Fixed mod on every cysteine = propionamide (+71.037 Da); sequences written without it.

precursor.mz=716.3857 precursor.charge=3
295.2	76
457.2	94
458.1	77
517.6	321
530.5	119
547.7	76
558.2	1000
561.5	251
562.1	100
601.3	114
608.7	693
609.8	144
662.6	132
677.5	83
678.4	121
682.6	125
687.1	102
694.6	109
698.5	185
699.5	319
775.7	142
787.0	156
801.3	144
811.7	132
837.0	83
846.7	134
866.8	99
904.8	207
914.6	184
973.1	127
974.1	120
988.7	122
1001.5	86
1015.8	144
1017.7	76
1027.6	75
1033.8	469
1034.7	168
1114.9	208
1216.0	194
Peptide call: ATAGGVFQSITPIEIDMIVGK (90%)
Modified residues: none
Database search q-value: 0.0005
Source protein: Profilin-2 (PFN2, P35080)
Protein positions: 34-54
Protein's organism: Homo sapiens
Specificity: one end was not made by the enzyme
Stretches of unproven order: A1-I10, I18-G20
Annotated peaks:
295.2	76 (unknown)
457.2	94 (unknown)
458.1	77 (unknown)
517.6	321 (b11++)
530.5	119 (y5-NH3)
547.7	76 (y5)
558.2	1000 (y10++)
561.5	251 (unknown)
562.1	100 (unknown)
601.3	114 (unknown)
608.7	693 (y11++)
609.8	144 (unknown)
662.6	132 (y6)
677.5	83 (unknown)
678.4	121 (unknown)
682.6	125 (unknown)
687.1	102 (b14++)
694.6	109 (unknown)
698.5	185 (unknown)
699.5	319 (unknown)
775.7	142 (y7)
787.0	156 (unknown)
801.3	144 (b16++)
811.7	132 (unknown)
837.0	83 (unknown)
846.7	134 (unknown)
866.8	99 (b17++)
904.8	207 (y8)
914.6	184 (unknown)
973.1	127 (unknown)
974.1	120 (unknown)
988.7	122 (unknown)
1001.5	86 (b20++)
1015.8	144 (b11-H2O)
1017.7	76 (y9)
1027.6	75 (unknown)
1033.8	469 (b11)
1034.7	168 (b11 isotope)
1114.9	208 (y10)
1216.0	194 (y11)

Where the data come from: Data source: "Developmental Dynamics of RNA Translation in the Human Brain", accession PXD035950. Organism: Homo sapiens. Recorded for this sample: material: neurons. The proteins underwent trypsin digestion. Instrument: LTQ Orbitrap Velos; fragmentation: CID. Fragment tolerance: 0.5 m/z.